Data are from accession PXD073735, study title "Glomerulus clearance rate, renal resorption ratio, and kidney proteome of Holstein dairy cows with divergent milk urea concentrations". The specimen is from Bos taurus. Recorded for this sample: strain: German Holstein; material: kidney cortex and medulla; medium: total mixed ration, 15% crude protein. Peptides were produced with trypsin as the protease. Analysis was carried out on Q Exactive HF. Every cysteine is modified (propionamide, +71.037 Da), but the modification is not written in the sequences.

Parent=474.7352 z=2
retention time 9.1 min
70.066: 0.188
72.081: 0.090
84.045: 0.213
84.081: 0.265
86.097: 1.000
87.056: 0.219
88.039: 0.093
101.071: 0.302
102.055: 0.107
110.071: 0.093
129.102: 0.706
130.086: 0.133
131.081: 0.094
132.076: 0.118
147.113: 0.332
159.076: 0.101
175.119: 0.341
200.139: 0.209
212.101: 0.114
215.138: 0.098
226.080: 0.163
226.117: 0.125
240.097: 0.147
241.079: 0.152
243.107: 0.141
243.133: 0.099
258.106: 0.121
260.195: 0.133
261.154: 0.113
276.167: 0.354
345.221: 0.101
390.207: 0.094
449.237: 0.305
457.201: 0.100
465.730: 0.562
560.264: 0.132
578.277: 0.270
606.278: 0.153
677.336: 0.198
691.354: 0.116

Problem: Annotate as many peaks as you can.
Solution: 84.045 -> E-18 immonium | 84.081 -> K-17 immonium | 86.097 -> L/I immonium | 87.056 -> N immonium | 101.071 -> a1 | 102.055 -> E immonium | 129.102 -> y1-18 | 130.086 -> y1-17 | 147.113 -> y1 | 215.138 -> int. EI-28 | 240.097 -> b2-18 | 241.079 -> b2-17 | 243.133 -> int. EI | 258.106 -> b2 | 261.154 -> y2 | 449.237 -> y4 | 465.730 -> precursor-18(2+) | 560.264 -> y5-18 | 578.277 -> y5 | 691.354 -> y6

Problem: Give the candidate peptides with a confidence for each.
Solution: QEIESTNK (prob. 0.99)

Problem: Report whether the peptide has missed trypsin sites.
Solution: No.

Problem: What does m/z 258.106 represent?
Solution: m/z: 258.106 | Ion: b2 | Description: the first 2 residues (QE), charge 1+

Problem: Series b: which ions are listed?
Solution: b2.

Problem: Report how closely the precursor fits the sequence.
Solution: From the calculated m/z, 474.7353, an error of -0.2 ppm follows.